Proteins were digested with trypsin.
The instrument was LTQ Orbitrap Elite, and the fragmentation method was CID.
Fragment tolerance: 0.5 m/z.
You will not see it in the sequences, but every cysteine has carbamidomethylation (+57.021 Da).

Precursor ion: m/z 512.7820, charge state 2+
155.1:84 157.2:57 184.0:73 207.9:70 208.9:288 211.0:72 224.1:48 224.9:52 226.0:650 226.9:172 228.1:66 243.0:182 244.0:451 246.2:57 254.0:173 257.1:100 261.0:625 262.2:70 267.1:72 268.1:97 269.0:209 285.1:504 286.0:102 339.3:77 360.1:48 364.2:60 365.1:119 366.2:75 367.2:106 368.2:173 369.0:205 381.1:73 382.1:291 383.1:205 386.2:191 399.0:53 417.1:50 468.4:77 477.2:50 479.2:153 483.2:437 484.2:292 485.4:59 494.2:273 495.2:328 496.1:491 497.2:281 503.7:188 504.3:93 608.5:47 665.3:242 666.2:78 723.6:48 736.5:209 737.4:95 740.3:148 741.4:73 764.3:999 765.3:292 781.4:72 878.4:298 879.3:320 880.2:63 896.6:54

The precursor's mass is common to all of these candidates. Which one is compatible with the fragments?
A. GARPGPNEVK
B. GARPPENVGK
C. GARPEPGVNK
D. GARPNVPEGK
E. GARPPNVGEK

The peptide is GARPEPGVNK (C). The matched b and y ions number 8 for A, 9 for B, 13 for C, 7 for D and 7 for E.

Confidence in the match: 98%
Annotated peaks: 243.0 = y2-H2O, 244.0 = y2-NH3, 257.1 = a3, 261.0 = y2, 267.1 = b3-H2O, 268.1 = b3-NH3, 285.1 = b3, 360.1 = y3, 364.2 = b4-H2O, 365.1 = b4-NH3, 382.1 = b4, 417.1 = y4, 494.2 = b5-NH3, 503.7 = prec-H2O²⁺, 665.3 = b7, 666.2 = b7+i, 740.3 = y7, 741.4 = y7+i, 764.3 = b8, 765.3 = b8+i, 878.4 = b9